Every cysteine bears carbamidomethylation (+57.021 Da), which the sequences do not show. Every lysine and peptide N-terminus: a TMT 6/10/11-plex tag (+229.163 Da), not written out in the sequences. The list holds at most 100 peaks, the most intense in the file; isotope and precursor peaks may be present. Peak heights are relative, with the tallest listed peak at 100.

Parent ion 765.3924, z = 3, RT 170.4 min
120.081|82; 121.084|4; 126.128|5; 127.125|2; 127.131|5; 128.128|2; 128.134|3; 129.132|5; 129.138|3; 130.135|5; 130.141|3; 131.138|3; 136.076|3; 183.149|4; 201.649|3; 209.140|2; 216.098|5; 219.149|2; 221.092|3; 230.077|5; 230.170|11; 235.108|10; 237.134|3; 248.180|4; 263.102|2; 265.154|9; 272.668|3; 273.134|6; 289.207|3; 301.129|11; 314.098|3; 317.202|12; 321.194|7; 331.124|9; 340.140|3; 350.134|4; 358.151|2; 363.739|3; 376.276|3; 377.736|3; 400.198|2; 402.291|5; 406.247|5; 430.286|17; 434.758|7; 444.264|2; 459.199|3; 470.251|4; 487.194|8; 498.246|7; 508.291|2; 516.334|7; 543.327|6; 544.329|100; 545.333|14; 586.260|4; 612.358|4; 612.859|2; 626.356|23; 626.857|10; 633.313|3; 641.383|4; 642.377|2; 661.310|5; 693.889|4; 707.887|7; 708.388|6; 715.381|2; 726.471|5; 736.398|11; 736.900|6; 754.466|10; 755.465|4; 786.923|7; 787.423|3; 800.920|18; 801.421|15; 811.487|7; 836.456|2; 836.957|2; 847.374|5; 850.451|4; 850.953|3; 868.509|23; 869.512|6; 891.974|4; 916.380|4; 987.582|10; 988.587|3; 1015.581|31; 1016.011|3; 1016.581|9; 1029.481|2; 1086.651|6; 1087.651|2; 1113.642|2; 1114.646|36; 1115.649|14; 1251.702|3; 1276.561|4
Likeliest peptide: SINPLGGFVHYGEVTNDFV (99%)
Modifications: only the fixed ones; Chemical formula: C103[13C]4H157N24[15N]O31; Bonds covered: 15 of 18; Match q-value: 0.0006; Source protein: Large ribosomal subunit protein uL3 (RPL3, P39023); Position in protein: 313-331; Neutral mass: 2293.155 Da; Peptide ends: one end was not made by the enzyme
Fragment matches: 120.08 immonium F, 121.08 immonium F isotope, 126.13 reporter ion, 127.13 reporter ion, 127.13 reporter ion, 128.13 reporter ion, 128.13 reporter ion, 129.13 reporter ion, 129.14 reporter ion, 130.14 reporter ion, 130.14 reporter ion, 131.14 reporter ion, 136.08 immonium Y, 209.14 VH-CO internal, 216.10 TN internal, 221.09 YG internal, 230.08 ND internal, 230.17 cleaved tag, 235.11 DF-CO internal, 237.13 VH internal, 263.10 DF internal, 265.15 y2, 273.13 HY-CO internal, 289.21 a1, 301.13 HY internal, 317.20 b1, 331.12 TND internal, 350.13 YGE internal, 358.15 HYG internal, 400.20 VHY internal, 402.29 a2, 430.29 b2, 487.19 HYGE internal, 516.33 a3, 544.33 b3, 545.33 b3 isotope, 626.36 b10++, 626.86 b10++ isotope, 641.38 b4, 707.89 b11++, 708.39 b11++ isotope, 726.47 a5, 736.40 b12++, 736.90 b12++ isotope, 754.47 b5, 755.47 b5 isotope, 800.92 b13++, 801.42 b13++ isotope, 811.49 b6, 850.45 b14++, 850.95 b14++ isotope, 868.51 b7, 869.51 b7 isotope, 891.97 b15-H2O++, 987.58 a8, 988.59 a8 isotope, 1015.58 b8, 1016.58 b8 isotope, 1086.65 a9, 1087.65 a9 isotope, 1114.65 b9, 1115.65 b9 isotope, 1251.70 b10

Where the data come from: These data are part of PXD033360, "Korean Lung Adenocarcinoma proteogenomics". Origin (species): Homo sapiens. Sample conditions: material: lung tissue; clinical group: never-smoker lung adenocarcinoma without EGFR or ALK alteration; extract: tryptic peptides, high-pH reversed-phase fraction, global proteome; fraction: 3. Enzyme used for proteolysis: trypsin. Recorded with HCD fragmentation (instrument: Q Exactive).